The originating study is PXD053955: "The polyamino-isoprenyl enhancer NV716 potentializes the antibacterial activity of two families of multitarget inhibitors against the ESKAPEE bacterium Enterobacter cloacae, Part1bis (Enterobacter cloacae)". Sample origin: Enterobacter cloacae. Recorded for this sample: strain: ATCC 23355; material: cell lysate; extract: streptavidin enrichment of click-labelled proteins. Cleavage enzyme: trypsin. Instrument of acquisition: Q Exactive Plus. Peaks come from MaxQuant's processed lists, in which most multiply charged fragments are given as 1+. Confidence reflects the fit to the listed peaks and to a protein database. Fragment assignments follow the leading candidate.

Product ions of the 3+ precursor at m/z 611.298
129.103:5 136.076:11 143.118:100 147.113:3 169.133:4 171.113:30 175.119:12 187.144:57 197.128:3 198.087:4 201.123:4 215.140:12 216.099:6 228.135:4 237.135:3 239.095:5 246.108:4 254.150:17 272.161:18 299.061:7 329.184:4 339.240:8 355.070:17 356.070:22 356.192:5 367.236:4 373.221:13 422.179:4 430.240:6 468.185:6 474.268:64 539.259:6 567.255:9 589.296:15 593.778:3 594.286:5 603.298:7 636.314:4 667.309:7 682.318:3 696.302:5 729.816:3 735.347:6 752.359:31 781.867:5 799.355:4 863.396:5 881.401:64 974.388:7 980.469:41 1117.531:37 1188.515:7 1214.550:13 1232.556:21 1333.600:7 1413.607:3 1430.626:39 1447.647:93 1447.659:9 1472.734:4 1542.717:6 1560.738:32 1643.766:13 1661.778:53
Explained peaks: 175.119 (y1 +R) | 373.221 (y3 +PT) | 474.268 (y4 +T) | 589.296 (y5 +D) | 752.359 (y6 +Y) | 881.401 (y7 +E) | 980.469 (y8 +V) | 1117.531 (y9 +H) | 1232.556 (y10 +S[Formyl]) | 1333.600 (y11 +T) | 667.309 (y11(2+)) | 1447.647 (y12 +N) | 1560.738 (y13 +I) | 1661.778 (y14 +T) | 171.113 (b2 +GI) | 272.161 (b3 +T) | 356.192 (y3-NH3) | 863.396 (y7-H2O) | 1214.550 (y10-H2O) | 1430.626 (y12-NH3) | 1542.717 (y13-H2O) | 1643.766 (y14-H2O) | 254.150 (b3-H2O) | 367.236 (b4-H2O) | 143.118 (a2) | 187.144 (int(IT-CO)) | 197.128 (int(IT-H2O)) | 198.087 (int(NT-H2O)) | 215.140 (int(IT)) | 216.099 (int(NT)) | 228.135 (int(IN)) | 237.135 (int(HV)) | 329.184 (int(TIN)) | 468.185 (int(NTS[Formyl]H)) | 136.076 (immonium Y)
Suggested sequence: GITINTS[Formyl]HVEYDTPTR (0.80) / GITINT[Formyl]SHVEYDTPTR (0.05)
Neutral mass: 1830.872 Da